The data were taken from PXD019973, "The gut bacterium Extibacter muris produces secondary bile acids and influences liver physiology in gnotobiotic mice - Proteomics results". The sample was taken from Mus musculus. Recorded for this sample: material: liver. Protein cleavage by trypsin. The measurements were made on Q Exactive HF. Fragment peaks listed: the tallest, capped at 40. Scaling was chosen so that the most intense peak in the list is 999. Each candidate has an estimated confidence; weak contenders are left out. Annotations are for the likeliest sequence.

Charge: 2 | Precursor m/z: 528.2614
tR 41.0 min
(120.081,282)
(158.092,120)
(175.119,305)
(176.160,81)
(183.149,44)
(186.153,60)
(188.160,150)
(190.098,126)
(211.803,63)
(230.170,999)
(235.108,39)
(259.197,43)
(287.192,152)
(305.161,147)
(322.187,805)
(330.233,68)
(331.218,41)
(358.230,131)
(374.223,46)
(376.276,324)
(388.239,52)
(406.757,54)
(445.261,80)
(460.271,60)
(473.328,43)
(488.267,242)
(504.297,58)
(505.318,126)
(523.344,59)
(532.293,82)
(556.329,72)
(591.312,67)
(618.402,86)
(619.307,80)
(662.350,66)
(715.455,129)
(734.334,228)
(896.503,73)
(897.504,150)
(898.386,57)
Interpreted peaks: 175.12: y1 +R; 322.19: y2 +F; 287.19: b1 +(+229.16)-G; 374.22: b2 +S; 488.27: b3 +N; 619.31: b4 +M; 734.33: b5 +D; 158.09: y1-NH3; 305.16: y2-NH3; 259.20: a1; 460.27: a3; 591.31: a4; 120.08: immonium F; 230.17: tag ion
Likeliest peptide: (+229.16)-GSNMDFR
Certainty: 99%
Could also be: none found
Formula: C41[13C]4H71N12[15N]O14S
Intensity explained: 61%